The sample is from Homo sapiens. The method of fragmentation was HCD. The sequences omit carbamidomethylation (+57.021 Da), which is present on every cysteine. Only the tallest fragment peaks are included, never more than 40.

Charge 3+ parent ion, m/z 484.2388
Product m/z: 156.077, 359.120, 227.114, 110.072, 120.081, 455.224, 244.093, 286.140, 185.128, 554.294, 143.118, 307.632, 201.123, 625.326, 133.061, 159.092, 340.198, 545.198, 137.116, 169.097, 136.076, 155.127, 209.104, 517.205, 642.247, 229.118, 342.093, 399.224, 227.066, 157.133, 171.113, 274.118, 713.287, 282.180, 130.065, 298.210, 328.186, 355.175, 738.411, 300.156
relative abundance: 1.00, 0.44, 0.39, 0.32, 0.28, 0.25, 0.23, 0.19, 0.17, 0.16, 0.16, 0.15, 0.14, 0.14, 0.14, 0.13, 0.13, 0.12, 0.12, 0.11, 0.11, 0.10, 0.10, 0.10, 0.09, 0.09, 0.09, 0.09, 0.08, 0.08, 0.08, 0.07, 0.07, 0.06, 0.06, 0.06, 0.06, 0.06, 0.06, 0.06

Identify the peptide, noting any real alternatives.
1. DQDWPALAVDLAH (confidence 99%)

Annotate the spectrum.
156.077 y1, 227.114 y2, 340.198 y3, 455.224 y4, 554.294 y5, 625.326 y6, 738.411 y7, 244.093 b2, 359.120 b3, 545.198 b4, 642.247 b5, 713.287 b6, 209.104 y2-H2O, 227.066 b2-NH3, 342.093 b3-NH3, 517.205 a4, 143.118 internal-AV-CO, 157.133 internal-AL-CO, 169.097 internal-PA, 171.113 internal-AV, 185.128 internal-AL, 201.123 internal-DL-CO, 229.118 internal-DL, 282.180 internal-PAL, 286.140 internal-AVD, 300.156 internal-DLA, 328.186 internal-VDL, 355.175 internal-WPA, 399.224 internal-LAVD, 110.072 immonium H, 159.092 immonium W